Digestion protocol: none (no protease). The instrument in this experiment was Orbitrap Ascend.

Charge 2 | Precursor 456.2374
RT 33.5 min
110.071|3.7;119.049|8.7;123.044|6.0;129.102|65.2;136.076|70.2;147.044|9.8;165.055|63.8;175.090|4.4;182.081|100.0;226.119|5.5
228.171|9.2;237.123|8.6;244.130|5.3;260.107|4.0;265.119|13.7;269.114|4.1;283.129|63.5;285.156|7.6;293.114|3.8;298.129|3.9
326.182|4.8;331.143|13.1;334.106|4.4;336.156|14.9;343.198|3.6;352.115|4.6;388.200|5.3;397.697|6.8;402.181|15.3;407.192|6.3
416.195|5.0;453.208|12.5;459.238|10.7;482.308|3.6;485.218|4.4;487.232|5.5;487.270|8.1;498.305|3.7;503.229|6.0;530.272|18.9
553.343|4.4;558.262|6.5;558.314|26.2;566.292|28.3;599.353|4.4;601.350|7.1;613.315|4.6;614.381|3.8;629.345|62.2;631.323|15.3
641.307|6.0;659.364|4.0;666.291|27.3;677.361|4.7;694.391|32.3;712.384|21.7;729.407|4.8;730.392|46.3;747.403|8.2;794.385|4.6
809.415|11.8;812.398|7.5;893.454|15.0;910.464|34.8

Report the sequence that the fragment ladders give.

The precursor ion at m/z 456.2374 carries charge 2+, so its neutral mass is 910.460 Da.

y series, read from the C-terminus, starting from water plus a proton (19.018):
y1 182.081: +163.063 = Y
y2 283.129: +101.048 = T
y? 812.398: +529.269 = a gap (residues unknown)
Gap between the last y ion and the whole peptide (MH+): 99.07 = V

b ions: N-terminus first, starting mass one proton (1.007):
b2 228.171: +227.164 = possibly K + V (order not shown)
b? 487.270: +259.099 = possibly C + R, or M + Q (order not shown)
b? 629.345: +142.075 = tentatively A + A
b? 730.392: +101.047 = T
Step from the last b ion to MH+ less water: 163.06 = Y

b 228.171 plus y 812.398 differs from the neutral mass plus two protons by 128.09 = K

So far the sequence reads VK[259.099 Da][142.075 Da]TY, with masses in place of the unread parts.

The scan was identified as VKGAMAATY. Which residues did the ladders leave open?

GAM accounts for the 259.099 gap (calc. 259.099).
AA accounts for the 142.075 gap (calc. 142.074).
Calculated mass 910.458 Da; observed 910.460 Da.

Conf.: 0.99
Marked peaks: Y immonium (136.076) | y1 (182.081) | int AAT-H2O (226.119) | b2 (228.171) | int AAT (244.130) | int GAM (260.107) | y2-H2O (265.119) | y2 (283.129) | int GAMA (331.143) | y3-H2O (336.156) | int KGAM (388.200) | y8-H2O 2+ (397.697) | y4-H2O (407.192) | b5 (487.270) | a7 (601.350) | b7 (629.345) | y7-H2O (666.291) | b8-H2O (712.384) | b8 (730.392) | y8-H2O (794.385) | y8 (812.398)